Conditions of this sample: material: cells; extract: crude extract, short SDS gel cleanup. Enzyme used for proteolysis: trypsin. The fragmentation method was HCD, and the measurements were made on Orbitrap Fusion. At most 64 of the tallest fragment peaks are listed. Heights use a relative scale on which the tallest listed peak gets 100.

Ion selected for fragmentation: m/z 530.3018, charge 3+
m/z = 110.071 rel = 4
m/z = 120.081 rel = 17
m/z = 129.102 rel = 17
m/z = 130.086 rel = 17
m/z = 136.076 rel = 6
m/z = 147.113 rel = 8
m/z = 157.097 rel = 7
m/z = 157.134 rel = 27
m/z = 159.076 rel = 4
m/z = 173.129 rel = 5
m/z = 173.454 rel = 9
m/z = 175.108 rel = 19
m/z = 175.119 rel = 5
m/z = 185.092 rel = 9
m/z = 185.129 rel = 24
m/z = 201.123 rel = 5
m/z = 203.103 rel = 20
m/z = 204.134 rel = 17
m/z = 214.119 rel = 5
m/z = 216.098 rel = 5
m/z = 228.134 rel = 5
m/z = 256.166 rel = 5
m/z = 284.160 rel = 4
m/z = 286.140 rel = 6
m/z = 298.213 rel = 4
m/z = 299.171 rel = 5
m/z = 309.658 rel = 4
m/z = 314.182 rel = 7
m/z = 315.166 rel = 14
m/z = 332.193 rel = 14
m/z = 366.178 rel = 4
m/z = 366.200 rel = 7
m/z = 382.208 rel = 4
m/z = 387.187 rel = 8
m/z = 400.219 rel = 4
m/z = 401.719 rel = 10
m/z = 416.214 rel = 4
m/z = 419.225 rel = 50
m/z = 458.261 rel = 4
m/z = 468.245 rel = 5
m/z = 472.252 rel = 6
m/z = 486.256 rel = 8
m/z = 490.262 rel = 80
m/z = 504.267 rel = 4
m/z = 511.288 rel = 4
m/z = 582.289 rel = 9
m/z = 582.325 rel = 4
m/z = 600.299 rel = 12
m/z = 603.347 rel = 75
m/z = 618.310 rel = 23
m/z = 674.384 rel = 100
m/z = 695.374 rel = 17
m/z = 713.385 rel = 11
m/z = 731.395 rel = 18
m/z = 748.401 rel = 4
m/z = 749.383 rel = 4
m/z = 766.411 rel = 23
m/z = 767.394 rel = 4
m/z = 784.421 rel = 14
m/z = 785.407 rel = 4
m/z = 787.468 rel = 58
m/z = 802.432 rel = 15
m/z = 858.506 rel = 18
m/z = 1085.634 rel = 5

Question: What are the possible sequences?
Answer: TTTTVNLAIALASQGK
ID confidence: 0.99
Also possible: n/a

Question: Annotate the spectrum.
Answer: 129.102 is y1-18, 130.086 is y1-17, 147.113 is y1, 157.134 is internal-LA-28, 159.076 is internal-AS, 173.129 is internal-TV-28, 175.108 is a2, 185.092 is b2-18, 185.129 is internal-LA, 201.123 is internal-TV, 203.103 is b2, 204.134 is y2, 214.119 is internal-VN, 216.098 is internal-SQ, 228.134 is internal-NL, 256.166 is internal-AIA, 286.140 is b3-18, 298.213 is internal-LAI, 299.171 is internal-NLA, 314.182 is y3-18, 315.166 is y3-17, 332.193 is y3, 387.187 is b4-18, 400.219 is internal-LASQ, 416.214 is internal-TTVN, 419.225 is y4, 472.252 is y5-18, 486.256 is b5-18, 490.262 is y5, 504.267 is b5, 600.299 is b6-18, 603.347 is y6, 618.310 is b6, 674.384 is y7, 713.385 is b7-18, 731.395 is b7, 784.421 is b8-18, 785.407 is b8-17, 787.468 is y8, 802.432 is b8, 858.506 is y9, 1085.634 is y11

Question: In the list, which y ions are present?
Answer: y1, y2, y3, y4, y5, y6, y7, y8, y9 and y11.